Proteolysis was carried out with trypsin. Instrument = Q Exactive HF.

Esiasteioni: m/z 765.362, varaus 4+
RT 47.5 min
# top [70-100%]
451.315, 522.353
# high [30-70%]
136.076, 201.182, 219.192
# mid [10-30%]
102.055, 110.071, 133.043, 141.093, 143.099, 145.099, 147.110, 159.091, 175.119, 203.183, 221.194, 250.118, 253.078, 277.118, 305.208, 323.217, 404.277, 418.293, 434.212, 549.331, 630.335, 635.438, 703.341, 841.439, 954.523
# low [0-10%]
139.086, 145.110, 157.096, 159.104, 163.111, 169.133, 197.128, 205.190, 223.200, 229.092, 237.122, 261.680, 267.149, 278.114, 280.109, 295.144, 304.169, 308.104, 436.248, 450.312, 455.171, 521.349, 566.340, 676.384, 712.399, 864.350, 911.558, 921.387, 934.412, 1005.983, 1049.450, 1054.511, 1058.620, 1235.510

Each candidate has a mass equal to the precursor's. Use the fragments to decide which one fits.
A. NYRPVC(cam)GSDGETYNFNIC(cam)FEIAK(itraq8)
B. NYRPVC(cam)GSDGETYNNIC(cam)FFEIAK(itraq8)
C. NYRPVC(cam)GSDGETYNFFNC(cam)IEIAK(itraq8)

(B)
b and y ion matches: 11 for A, 13 for B and 10 for C.

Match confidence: confident, 99%
Fragment annotation: 102.055 (Imm-E), 133.043 (Imm-C(cam)), 136.076 (Imm-Y), 250.118 (a2), 261.680 (y2²⁺), 278.114 (b2), 434.212 (b3), 451.315 (y1), 455.171 (C(cam)FF internal), 522.353 (y2), 630.335 (b5), 635.438 (y3), 864.350 (b15²⁺), 911.558 (y5), 934.412 (b8), 1049.450 (b9), 1054.511 (y15-NH3²⁺), 1058.620 (y6), 1235.510 (b11)